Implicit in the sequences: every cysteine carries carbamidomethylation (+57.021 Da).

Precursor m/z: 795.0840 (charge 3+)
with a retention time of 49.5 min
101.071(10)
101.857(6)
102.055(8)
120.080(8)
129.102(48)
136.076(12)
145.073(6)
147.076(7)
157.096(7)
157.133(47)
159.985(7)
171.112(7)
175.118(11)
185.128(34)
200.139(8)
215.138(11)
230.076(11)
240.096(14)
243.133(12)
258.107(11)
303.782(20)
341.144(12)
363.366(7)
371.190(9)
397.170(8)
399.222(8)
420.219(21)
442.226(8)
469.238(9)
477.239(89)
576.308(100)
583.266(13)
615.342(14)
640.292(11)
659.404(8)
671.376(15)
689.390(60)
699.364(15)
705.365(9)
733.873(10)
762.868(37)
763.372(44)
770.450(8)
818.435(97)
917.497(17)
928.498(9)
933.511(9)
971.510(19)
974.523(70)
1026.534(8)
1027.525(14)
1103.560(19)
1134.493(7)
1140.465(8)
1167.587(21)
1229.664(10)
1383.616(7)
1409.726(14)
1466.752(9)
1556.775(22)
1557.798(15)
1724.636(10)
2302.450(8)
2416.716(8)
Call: ALEQSGLKPDQLEGVEIVGGSTR
Assignment confidence: 99%
Not ruled out: none
Mods: none
Theoretical neutral mass: 2382.2391 Da
Mass error: -3.7 ppm
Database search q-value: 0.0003
Precursor neutral mass: 2382.230 Da
Fragment ions: imm(Q) 101.071 | imm(E) 102.055 | internal GV-CO 129.102 | internal GV 157.096 | a2+ 157.133 | internal GL 171.112 | y1+ 175.118 | b2+ 185.128 | internal LE-CO 215.138 | internal EQ-H2O 240.096 | internal LE 243.133 | internal EQ 258.107 | internal PDQ 341.144 | internal LEQ 371.190 | internal LEGV 399.222 | y4+ 420.219 | b4+ 442.226 | internal KPDQ 469.238 | y5+ 477.239 | y6+ 576.308 | internal PDQLE 583.266 | internal PDQLEG 640.292 | y7-H2O+ 671.376 | y7+ 689.390 | b7+ 699.364 | b13++ 705.365 | b14++ 733.873 | y8+ 818.435 | y9+ 917.497 | y19++ 971.510 | y10+ 974.523 | y20-H2O++ 1026.534 | y11+ 1103.560 | b11+ 1167.587 | b13+ 1409.726 | b14+ 1466.752 | y15+ 1556.775

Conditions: The biological source of the sample is Actinia fragacea. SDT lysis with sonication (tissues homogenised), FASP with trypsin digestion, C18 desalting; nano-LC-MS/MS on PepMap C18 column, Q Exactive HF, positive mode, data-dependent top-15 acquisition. enzyme=trypsin. Instrument: Q Exactive HF; fragmentation: HCD.